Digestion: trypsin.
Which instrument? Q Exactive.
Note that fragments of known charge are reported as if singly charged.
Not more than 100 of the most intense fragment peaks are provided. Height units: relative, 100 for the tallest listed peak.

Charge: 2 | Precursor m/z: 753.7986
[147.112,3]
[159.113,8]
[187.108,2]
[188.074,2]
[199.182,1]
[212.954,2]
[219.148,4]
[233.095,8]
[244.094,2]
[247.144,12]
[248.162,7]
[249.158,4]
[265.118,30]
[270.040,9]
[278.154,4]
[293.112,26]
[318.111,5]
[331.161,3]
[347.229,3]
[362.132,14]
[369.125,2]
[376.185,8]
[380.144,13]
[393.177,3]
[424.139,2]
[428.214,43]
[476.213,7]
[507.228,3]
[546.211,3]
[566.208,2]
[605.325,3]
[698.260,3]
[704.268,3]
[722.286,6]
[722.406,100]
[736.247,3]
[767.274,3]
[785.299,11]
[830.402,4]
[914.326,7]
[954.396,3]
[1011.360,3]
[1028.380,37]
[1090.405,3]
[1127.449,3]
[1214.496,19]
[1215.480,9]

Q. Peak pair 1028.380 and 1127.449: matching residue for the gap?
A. The gap comes to 99.069. The residue that fits is valine (V), residue mass 99.068.

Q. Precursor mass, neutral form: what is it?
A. In daltons, 1505.583, from (m/z − 1.00728) × 2.

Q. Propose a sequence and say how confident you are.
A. YESVNECM[+15.9949]EGVCK
Match probability: 99%

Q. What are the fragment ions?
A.
y1 147.112
int. SV-CO 159.113
int. SV 187.108
y2-NH3 233.095
int. NE 244.094
a2 265.118
b2 293.112
b3-H2O 362.132
b3 380.144
y7 785.299
y9-NH3 1011.360
y9 1028.380
y10 1127.449

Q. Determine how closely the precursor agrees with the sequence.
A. The expected m/z is 753.7991, making the error -0.7 ppm.

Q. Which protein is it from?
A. Enhancer of rudimentary homolog (ERH, P84090), residues 22 to 34.